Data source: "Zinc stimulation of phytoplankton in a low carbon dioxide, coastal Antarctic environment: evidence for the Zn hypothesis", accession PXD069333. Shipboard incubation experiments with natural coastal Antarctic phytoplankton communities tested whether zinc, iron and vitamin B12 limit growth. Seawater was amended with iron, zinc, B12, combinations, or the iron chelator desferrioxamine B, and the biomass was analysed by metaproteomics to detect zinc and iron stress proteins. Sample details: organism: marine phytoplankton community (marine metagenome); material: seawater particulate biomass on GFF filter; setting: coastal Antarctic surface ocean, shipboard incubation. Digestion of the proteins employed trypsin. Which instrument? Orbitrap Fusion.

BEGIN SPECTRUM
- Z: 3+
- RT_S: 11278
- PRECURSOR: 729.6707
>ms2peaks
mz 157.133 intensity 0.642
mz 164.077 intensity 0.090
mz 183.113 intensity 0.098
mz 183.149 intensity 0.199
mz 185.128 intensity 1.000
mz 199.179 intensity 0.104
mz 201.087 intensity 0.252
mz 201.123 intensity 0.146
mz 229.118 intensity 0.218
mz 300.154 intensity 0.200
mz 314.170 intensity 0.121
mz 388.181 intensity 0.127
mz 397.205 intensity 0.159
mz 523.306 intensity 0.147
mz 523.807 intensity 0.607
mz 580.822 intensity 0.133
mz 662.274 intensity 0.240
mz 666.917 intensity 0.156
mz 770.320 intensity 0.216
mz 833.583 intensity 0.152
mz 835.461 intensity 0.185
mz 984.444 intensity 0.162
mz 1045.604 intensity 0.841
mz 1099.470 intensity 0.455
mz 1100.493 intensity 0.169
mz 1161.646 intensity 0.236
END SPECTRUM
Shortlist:
- QAFDEAIAELDTLDEESYK	fairly high, 90%
Theoretical neutral mass: 2185.9903 Da; Explained intensity: 17%; Residues the ladder does not order: Q1-A6, I7-L10, T12-L13, D14-E16, S17-K19
Marked peaks: y3 at 397.205 | b6 at 662.274 | y6 at 770.320 | y8 at 984.444 | y9 at 1099.470